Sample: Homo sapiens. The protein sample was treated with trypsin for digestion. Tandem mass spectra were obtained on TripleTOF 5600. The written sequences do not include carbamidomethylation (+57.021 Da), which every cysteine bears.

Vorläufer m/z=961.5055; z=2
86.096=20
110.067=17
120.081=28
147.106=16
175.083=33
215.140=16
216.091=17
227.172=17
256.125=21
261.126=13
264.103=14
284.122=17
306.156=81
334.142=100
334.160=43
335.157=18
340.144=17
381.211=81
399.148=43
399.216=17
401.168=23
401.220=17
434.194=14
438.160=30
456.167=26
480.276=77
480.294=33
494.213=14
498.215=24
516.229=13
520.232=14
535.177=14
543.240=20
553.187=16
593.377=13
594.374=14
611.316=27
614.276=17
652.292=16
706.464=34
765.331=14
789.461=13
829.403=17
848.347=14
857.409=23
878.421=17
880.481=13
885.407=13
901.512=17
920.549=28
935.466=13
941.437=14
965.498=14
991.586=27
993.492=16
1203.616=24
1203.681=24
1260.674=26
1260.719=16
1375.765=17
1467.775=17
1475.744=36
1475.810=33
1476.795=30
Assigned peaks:
381.211 → y3 +YAK
480.276 → y4 +V
593.377 → y5 +I
920.549 → y8 +DVL
991.586 → y9 +A
1203.681 → y11 +PD
1260.674 → y12 +G
334.160 → b2 +FW
306.156 → a2
401.168 → int DADV
401.220 → int WIT
86.096 → Imm-L/I
120.081 → Imm-F
Sequence: FWITNGPDADVLIVYAK, probability 99%
PTMs: none
Calculated monoisotopic mass: 1920.9985 Da
Mass error: -1.1 ppm
Share of listed intensity explained: 31%
Bond coverage: 8 of 16
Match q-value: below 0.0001
Protein match: Isovaleryl-CoA dehydrogenase, mitochondrial (IVD, P26440)
Organism: Homo sapiens
Neutral mass: 1920.996 Da